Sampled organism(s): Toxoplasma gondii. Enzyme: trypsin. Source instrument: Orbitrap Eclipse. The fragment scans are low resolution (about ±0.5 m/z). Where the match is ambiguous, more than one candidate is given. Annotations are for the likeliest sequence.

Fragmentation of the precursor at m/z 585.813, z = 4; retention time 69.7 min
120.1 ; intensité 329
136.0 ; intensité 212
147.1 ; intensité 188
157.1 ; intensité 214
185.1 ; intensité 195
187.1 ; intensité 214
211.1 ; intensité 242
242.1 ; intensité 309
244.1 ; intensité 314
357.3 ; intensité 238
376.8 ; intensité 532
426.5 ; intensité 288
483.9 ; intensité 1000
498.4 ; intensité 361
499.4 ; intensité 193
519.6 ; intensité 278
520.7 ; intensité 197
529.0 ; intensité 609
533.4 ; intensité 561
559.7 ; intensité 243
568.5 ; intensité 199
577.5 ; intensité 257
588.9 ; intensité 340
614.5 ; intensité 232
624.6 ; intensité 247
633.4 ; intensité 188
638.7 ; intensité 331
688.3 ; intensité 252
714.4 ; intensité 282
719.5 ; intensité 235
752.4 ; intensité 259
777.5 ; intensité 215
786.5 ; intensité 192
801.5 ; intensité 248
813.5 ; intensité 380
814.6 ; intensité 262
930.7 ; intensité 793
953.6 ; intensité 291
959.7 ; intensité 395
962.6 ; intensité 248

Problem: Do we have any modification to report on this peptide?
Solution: No modifications to list.

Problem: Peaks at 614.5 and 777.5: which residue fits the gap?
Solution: Peak-to-peak difference 163.0; matches tyrosine (Y), residue mass 163.1.

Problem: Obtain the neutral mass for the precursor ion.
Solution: M = (m/z − 1.00728) × 4 = 2339.223 Da.

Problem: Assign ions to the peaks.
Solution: y1 = 147.1; y5 = 614.5; y6 = 777.5; y8 = 962.6; y10²⁺ = 588.9; y11²⁺ = 638.7; y12²⁺ = 688.3; b6 = 752.4; b6²⁺ = 376.8; b7²⁺ = 426.5; b8²⁺ = 483.9; b9²⁺ = 533.4; b11²⁺ = 633.4; b2-H2O = 211.1; a3 = 357.3; imm Y = 136.0

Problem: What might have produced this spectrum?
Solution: DLRDHDVDVVTLGQYLRPTK - confident